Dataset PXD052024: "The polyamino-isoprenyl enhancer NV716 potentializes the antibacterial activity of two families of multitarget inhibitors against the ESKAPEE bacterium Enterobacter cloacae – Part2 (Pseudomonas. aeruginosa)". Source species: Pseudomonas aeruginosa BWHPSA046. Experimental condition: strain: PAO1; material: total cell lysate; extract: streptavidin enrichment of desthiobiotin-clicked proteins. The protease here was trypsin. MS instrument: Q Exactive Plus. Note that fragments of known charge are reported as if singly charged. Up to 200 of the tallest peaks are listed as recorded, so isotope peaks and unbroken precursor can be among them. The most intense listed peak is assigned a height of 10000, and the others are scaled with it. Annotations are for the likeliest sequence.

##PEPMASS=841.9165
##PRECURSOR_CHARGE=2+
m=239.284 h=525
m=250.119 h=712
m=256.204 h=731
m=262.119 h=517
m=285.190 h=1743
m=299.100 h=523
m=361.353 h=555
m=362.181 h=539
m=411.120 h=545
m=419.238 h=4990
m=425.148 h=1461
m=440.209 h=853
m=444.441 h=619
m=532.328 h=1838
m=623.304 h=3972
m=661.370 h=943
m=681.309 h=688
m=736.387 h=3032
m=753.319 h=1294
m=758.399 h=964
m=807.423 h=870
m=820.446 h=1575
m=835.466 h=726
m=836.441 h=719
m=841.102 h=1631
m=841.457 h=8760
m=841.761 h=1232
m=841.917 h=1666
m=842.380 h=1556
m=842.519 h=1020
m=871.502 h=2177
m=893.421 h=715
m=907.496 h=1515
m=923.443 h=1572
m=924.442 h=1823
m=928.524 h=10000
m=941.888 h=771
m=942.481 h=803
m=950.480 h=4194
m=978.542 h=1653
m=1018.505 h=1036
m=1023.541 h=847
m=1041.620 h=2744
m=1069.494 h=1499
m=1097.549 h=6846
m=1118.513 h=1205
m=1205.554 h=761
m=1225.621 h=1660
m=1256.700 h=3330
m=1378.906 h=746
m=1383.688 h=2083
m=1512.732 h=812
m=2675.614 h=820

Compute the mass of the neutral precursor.
That works out to 1681.818 Da: (m/z − 1.00728) × 2.

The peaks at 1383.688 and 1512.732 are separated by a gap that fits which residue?
The spacing comes out at 129.044. That corresponds to glutamate (E), residue mass 129.043.

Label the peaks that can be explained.
1097.549  y9
950.480  y8
623.304  y5
736.387  y6
1383.688  y12
841.917  p++
1225.621  y10
440.209  b5-H2O
1512.732  y13
835.466  y7

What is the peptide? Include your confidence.
AVEGTQFDVLN(deam)DVFK [90%]

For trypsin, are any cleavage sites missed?
No.

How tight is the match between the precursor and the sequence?
The calculated m/z equals 841.9172; accordingly, the error equals -0.9 ppm.

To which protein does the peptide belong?
Large ribosomal subunit protein uL10 (rplJ, Q9HWC7), residues 63 to 77.